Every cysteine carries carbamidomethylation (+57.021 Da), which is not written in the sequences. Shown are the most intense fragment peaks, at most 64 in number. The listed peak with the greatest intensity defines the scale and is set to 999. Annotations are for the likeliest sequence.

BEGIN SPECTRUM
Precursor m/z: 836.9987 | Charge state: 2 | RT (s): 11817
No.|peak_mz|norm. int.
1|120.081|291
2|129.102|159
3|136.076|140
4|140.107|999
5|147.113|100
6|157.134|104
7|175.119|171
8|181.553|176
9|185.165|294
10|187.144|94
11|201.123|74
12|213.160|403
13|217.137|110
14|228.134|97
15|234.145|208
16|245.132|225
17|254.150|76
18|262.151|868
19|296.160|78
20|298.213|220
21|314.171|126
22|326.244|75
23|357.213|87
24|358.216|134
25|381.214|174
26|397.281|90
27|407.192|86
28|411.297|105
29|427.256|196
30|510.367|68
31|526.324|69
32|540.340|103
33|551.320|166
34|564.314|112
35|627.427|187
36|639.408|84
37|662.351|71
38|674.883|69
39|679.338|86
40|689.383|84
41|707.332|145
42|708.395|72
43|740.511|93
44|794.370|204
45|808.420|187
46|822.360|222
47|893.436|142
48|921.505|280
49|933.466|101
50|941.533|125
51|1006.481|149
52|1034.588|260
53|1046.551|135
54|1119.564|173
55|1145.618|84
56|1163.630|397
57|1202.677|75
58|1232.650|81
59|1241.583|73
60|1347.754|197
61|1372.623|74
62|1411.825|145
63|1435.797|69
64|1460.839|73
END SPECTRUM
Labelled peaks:
* 147.113 = y1
* 234.145 = y2
* 381.214 = y3
* 551.320 = y5
* 808.420 = y7
* 921.505 = y8
* 1034.588 = y9
* 1163.630 = y10
* 1347.754 = y11
* 1460.839 = y12
* 213.160 = b2
* 326.244 = b3
* 510.367 = b4
* 639.408 = b5
* 129.102 = y1-H2O
* 662.351 = y6-NH3
* 1145.618 = y10-H2O
* 185.165 = a2
* 411.297 = int(LLK[Propionyl])
* 427.256 = int(LK[Propionyl]E)
* 540.340 = int(LLK[Propionyl]E)
* 120.081 = imm. F
Ranking:
* VLLK[Propionyl]EILEQGLFSK	90%
PTMs: propionylation on K4; Calculated monoisotopic mass: 1671.9811 Da; Precursor mass error: +1.0 ppm; Intensity explained: 37%; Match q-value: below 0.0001; Order taken from the database: V1-L2, E8-Q9, G10-L11

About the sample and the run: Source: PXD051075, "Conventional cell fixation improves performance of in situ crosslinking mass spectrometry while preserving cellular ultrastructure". Species in the dataset: Escherichia coli and Homo sapiens. For digestion, trypsin was used. Tandem mass spectra were obtained on Orbitrap Eclipse by means of HCD fragmentation.